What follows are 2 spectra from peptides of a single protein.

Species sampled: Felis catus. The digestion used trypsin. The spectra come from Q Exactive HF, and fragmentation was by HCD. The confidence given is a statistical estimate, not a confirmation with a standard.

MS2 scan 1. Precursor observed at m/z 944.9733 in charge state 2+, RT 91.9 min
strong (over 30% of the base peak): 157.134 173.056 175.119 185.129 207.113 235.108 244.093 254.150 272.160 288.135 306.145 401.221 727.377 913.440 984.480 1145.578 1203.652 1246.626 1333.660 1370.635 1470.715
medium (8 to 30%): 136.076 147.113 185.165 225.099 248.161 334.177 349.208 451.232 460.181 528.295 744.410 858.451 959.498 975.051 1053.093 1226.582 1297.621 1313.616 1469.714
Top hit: GTFIHSTWTNPMEVLR
Est. probability: 0.99
Fragment ions: 288.135 (b3-H2O); 1333.660 (y11); 175.119 (y1); 1470.715 (y12); 1246.626 (y10); 1145.578 (y9); 727.377 (y6-NH3); 306.145 (b3); 401.221 (b4-H2O); 959.498 (y8); 744.410 (y6); 858.451 (y7)
Probable co-eluting peptide: AISFVGSNQAGEYIFER [z=2] - 185.129 (b2); 272.160 (b3); 451.232 (y3); 913.440 (y7); 984.480 (y8); 1226.582 (y10); 1313.616 (y11); 1370.635 (y12)

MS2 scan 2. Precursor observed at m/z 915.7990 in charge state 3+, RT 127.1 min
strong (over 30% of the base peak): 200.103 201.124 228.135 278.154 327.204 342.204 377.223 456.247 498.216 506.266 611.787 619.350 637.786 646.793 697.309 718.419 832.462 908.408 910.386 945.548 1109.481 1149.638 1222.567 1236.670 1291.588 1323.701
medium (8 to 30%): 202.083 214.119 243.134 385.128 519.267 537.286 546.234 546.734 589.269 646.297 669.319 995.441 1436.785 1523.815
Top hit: GAALSHC(cam)PNSNLSLSSGFLNVLEVMK
Est. probability: 0.99
Fragment ions: 697.309 (b7); 1323.701 (y12); 619.350 (y5); 506.266 (y4); 278.154 (y2); 832.462 (y7); 1149.638 (y10); 200.103 (b3); 1109.481 (b11); 377.223 (y3); 1236.670 (y11); 945.548 (y8); 201.124 (int LS); 611.787 (b12^2); 1291.588 (b13-H2O); 1222.567 (b12); 456.247 (int NVLE); 646.793 (b13-NH3^2); 228.135 (int NL); 327.204 (int LNV); 908.408 (b9); 342.204 (int VLE); 498.216 (int LSHC(cam)); 718.419 (y6); 202.083 (int NS); 546.734 (b11-NH3^2); 1523.815 (y14); 995.441 (b10); 646.297 (b13-H2O^2); 243.134 (int LE); 385.128 (int SHC(cam)); 669.319 (a7); 519.267 (b6-H2O); 1436.785 (y13); 214.119 (int NV); 546.234 (b11-H2O^2)

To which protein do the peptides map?
Guanine deaminase (GDA, A0ABI7ZYE9).

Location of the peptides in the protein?
GTFIHSTWTNPMEVLR (15-30), GAALSHCPNSNLSLSSGFLNVLEVMK (295-320).

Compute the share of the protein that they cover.
42 of 491 residues; coverage 9%.